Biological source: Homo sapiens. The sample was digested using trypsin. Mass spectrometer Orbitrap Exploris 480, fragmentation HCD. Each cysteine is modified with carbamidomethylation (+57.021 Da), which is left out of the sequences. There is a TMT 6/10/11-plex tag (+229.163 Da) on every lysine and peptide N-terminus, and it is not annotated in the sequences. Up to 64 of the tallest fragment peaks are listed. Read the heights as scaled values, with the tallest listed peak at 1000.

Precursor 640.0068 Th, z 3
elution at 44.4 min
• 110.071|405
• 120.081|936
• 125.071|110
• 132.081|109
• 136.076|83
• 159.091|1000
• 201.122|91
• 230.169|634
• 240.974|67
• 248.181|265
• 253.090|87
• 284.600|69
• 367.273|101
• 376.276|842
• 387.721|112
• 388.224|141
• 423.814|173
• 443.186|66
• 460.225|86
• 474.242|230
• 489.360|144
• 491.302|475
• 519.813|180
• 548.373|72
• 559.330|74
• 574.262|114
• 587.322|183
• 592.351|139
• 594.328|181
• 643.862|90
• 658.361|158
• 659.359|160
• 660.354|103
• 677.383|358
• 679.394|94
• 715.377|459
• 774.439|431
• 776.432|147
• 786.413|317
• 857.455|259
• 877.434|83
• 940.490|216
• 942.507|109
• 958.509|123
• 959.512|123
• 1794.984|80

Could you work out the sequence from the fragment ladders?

Precursor at m/z 640.0068 and 3+, hence neutral mass 1916.999 Da.

y series, C-terminal residue first, counted from water plus a proton (19.018):
y1 376.276: +357.258 = K(+229.16)
y2 491.302: +115.026 = D
y3 677.383: +186.081 = W
y4 774.439: +97.056 = P
What remains between the final y ion and the whole peptide (MH+)? 1143.57 = a stretch that the mass alone does not identify

b series, read from the N-terminus, beginning at a proton (1.007):
b2 474.242: +473.235 = maybe D + E, or M(+15.99) + P, after taking off the terminal +229.16; order not shown
b3 587.322: +113.080 = L/I
b4 658.361: +71.039 = A
b5 715.377: +57.016 = G
b6 786.413: +71.036 = A
b7 857.455: +71.042 = A
b8 958.509: +101.054 = T

Given the precursor mass, the b ion at 958.509 and the y ion at 774.439 break bonds that are 186.07 apart: W

So far the sequence reads [473.235 Da]LAGAATWPWDK, with masses in place of the unread parts. L is written for L/I.

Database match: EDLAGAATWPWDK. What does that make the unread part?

(tmt)-ED weighs 473.232, for the gap of 473.235.
Calculated mass 1917.004 Da; observed 1916.999 Da.

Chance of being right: 99%
Assignments:
* 376.28 = y1
* 491.30 = y2
* 677.38 = y3
* 774.44 = y4
* 387.72 = y4^2
* 474.24 = b2
* 587.32 = b3
* 658.36 = b4
* 715.38 = b5
* 786.41 = b6
* 857.46 = b7
* 958.51 = b8
* 660.35 = y3-NH3
* 942.51 = y5-H2O
* 940.49 = b8-H2O
* 559.33 = a3
* 959.51 = prec^2
* 159.09 = immonium W
* 230.17 = tag ion